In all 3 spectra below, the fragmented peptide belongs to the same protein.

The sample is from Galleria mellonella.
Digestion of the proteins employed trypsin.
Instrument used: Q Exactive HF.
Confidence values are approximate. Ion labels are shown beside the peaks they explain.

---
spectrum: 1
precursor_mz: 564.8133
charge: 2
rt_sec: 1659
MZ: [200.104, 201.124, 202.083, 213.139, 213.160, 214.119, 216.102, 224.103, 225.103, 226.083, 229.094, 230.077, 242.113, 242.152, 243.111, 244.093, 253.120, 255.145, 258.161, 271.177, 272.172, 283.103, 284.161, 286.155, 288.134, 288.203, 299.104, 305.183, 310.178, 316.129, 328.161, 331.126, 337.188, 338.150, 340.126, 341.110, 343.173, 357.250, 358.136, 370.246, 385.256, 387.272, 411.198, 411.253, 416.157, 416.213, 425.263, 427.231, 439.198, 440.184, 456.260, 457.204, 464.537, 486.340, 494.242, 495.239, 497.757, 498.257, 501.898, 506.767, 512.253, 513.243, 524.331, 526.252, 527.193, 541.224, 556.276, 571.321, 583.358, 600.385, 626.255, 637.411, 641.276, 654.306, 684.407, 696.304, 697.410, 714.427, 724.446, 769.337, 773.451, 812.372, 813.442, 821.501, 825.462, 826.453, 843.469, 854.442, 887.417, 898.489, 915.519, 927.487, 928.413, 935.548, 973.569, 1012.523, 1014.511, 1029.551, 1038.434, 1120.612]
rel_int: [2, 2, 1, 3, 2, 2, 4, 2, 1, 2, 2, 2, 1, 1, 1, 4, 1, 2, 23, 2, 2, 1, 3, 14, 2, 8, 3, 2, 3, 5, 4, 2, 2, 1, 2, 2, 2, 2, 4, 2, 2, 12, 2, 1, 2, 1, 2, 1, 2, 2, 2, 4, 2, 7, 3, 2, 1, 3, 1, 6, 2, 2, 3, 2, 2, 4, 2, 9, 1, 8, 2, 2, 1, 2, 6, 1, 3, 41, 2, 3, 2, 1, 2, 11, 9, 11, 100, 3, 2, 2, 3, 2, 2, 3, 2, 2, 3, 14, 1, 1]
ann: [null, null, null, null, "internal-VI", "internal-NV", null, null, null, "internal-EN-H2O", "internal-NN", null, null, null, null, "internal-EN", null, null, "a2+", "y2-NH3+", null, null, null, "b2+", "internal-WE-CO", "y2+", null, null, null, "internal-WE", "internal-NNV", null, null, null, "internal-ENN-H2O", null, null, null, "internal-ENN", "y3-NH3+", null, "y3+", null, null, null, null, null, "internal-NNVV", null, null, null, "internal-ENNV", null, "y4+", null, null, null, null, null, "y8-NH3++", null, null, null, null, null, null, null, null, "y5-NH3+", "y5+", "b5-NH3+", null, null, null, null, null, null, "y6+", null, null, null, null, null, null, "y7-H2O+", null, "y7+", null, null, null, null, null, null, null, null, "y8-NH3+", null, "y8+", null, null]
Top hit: VWENNVVIR
Estimated probability: 0.99

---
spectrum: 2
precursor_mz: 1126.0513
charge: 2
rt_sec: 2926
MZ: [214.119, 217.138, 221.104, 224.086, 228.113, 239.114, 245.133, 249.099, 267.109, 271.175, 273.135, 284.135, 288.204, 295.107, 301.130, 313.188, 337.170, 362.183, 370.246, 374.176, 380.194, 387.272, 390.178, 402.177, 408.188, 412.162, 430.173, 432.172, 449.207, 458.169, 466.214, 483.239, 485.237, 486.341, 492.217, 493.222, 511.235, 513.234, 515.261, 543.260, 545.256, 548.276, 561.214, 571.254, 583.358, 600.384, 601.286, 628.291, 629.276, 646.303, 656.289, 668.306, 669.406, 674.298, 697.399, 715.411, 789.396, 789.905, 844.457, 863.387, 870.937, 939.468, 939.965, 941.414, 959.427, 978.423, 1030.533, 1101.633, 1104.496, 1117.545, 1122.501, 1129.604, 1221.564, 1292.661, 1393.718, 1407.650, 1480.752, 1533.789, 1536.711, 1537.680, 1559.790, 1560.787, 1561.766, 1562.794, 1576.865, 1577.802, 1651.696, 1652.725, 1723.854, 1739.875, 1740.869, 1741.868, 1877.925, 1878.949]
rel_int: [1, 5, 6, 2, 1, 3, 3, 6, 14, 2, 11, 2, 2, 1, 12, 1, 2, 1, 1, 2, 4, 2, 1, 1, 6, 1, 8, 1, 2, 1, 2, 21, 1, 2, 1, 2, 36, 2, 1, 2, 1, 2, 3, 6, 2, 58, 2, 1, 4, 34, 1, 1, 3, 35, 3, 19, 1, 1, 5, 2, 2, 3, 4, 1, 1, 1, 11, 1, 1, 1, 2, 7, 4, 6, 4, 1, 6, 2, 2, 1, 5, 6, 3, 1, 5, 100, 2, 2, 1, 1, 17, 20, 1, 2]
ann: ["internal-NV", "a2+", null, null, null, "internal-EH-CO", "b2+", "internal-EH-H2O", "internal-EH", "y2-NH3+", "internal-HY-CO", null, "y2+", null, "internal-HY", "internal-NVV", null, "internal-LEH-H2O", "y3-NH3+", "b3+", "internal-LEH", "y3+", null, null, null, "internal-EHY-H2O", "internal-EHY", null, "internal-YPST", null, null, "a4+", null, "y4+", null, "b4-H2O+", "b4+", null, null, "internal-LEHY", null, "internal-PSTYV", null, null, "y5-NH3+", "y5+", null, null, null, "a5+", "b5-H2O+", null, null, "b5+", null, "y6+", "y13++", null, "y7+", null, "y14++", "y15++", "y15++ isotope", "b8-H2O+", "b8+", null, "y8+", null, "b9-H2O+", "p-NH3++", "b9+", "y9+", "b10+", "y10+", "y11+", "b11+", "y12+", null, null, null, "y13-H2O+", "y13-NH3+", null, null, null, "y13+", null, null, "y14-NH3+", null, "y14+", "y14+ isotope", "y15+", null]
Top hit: MLEHYPSTYVWEN(deam)NVVIR
Estimated probability: 0.99

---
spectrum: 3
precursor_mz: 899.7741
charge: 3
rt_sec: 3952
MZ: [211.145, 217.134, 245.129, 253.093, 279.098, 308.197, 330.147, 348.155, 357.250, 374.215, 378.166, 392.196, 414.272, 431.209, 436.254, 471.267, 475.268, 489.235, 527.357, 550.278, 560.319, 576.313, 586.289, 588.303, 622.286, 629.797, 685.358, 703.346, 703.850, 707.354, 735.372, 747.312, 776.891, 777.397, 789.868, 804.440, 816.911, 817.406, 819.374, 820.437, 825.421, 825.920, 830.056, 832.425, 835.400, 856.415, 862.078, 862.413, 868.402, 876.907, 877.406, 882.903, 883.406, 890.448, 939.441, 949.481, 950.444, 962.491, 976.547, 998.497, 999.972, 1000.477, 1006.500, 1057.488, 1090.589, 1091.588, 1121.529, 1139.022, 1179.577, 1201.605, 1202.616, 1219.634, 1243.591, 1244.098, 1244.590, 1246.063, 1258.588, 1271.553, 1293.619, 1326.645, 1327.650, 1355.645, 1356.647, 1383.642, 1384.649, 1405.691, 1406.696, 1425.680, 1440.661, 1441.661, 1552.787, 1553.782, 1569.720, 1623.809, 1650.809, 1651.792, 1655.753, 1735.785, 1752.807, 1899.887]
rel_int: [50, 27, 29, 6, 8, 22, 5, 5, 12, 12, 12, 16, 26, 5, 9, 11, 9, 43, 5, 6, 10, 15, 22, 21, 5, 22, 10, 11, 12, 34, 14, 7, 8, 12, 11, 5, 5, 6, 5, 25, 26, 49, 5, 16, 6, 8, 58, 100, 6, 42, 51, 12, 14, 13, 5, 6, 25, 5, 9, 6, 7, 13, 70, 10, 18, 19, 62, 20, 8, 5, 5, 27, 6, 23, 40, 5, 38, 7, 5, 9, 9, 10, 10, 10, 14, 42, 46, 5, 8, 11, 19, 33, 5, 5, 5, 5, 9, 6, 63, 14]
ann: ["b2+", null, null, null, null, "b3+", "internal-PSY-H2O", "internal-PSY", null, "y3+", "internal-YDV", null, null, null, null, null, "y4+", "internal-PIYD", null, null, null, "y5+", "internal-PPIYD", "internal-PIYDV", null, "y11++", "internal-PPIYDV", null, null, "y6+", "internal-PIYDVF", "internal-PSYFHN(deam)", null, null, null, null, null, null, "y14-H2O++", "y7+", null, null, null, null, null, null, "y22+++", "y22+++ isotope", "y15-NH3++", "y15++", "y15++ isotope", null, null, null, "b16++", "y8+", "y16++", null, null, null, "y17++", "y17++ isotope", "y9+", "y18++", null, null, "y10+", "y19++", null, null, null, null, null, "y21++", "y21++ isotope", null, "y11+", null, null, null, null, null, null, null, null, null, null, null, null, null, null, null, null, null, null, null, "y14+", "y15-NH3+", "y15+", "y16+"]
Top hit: IPPIYDVFPSYFHN(deam)GEIMTTAQR
Estimated probability: 0.99

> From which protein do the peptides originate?
Acidic juvenile hormone-suppressible protein 1 (LOC113516266, A0ABM3N002).

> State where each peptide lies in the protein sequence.
IPPIYDVFPSYFHNGEIMTTAQR (158-180), MLEHYPSTYVWENNVVIR (188-205), VWENNVVIR (197-205).

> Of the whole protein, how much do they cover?
41 of its 706 residues (6%).